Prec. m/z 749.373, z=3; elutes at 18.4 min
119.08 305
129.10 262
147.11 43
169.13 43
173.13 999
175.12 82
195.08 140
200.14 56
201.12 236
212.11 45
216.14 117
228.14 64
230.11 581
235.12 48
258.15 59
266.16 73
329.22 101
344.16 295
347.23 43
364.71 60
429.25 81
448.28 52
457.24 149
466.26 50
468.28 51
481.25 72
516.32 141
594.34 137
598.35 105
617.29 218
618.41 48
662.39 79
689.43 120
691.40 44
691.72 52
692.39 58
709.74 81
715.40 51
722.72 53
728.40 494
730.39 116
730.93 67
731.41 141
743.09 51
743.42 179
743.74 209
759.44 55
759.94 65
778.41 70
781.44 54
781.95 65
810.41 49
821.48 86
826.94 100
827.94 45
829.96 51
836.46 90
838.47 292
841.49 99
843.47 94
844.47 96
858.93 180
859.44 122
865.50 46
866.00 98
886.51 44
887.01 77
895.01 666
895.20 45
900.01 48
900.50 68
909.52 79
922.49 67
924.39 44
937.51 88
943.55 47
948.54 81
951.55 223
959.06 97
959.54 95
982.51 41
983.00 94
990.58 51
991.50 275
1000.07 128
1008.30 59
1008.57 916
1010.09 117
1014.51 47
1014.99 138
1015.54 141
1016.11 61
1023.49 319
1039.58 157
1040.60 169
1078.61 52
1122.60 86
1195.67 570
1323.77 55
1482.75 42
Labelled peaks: 147.11 = y1+ | 347.23 = y3+ | 448.28 = y4+ | 689.43 = y7+ | 836.46 = y8+ | 937.51 = y9+ | 1008.57 = y10+ | 1122.60 = y11+ | 1482.75 = y14+ | 810.41 = y15++ | 858.93 = y16++ | 1023.49 = y20++ | 201.12 = b2+ | 258.15 = b3+ | 129.10 = y1-H2O+ | 329.22 = y3-H2O+ | 991.50 = y10-NH3+ | 1014.51 = y20-H2O++ | 1014.99 = y20-NH3++ | 173.13 = a2+
Sequences that fit:
* SLGSANPHNM[Oxidation]VNATM[Oxidation]AGLTSLK: very strong
Elemental formula: C92H156N28O33S2
Calculated monoisotopic mass: 2245.0831 Da
Share of listed intensity explained: 30%
Bond coverage: 13 of 21
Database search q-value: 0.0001
Protein's organism: Acididesulfobacillus acetoxydans
Precursor neutral mass: 2245.097 Da
Order taken from the database: S1-L2, S4-N6, N9-V11, A16-L18, S20-L21
Probable second peptide in the scan: TQNIINTHKPEKLPDEVLR (3+, m/z 749.09): 175.12 = y1+ | 230.11 = b2+ | 344.16 = b3+ | 516.32 = y4+ | 728.40 = y6+ | 841.49 = y7+ | 1195.67 = y10+ | 1323.77 = y11+

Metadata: Taxon: Acididesulfobacillus acetoxydans. The sample: strain: DSM 29876; material: cells; medium: anoxic basal medium with glycerol and yeast extract; time: mid-exponential phase; treatment: sulfate as electron acceptor (20 mM sulfate). Digest: trypsin. The spectra come from Orbitrap Exploris 480, and fragmentation was by HCD.